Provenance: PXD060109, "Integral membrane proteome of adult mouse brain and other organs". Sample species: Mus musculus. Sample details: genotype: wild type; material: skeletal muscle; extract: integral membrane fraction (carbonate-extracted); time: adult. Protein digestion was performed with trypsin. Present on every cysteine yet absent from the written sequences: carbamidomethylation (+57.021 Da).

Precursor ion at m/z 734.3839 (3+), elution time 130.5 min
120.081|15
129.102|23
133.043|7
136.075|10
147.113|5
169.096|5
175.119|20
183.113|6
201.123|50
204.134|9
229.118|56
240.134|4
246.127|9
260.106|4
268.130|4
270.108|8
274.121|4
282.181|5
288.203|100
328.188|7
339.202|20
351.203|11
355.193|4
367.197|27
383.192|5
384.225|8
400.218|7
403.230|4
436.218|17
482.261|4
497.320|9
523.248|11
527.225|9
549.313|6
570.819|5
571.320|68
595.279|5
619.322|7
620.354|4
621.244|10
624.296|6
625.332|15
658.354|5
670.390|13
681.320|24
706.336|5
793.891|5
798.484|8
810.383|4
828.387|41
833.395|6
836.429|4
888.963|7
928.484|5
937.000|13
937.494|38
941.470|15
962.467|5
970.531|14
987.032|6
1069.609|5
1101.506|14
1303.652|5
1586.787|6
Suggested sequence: DIVPGDIVEVAVGDKVPADIR plus an aluminium ion in place of three protons (+23.958 Da), site not determined
Assignment confidence: 45%
Other candidates: DIVPGDIVEVAVGDKVPADLR with an aluminium ion in place of three protons (+23.958 Da) (unlocalised), probability 45%
Mass alone cannot separate the I and L versions.
Observed mass: 2200.130 Da
Assignments, assuming the first: int PA 169.096; y1 175.119; a2 201.123; b2 229.118; y2 288.203; b3 328.188; int VPAD 383.192; int VGDK 400.218; y3 403.230; b5 482.261; y11^2+ 570.819; y5 571.320; y12^2+ 620.354; b6 621.244; y6 670.390; y7 798.484; b8 833.395; y17^2+ 888.963; y18-18^2+ 928.484; y18^2+ 937.494; y9 970.531; y19^2+ 987.032; y10 1069.609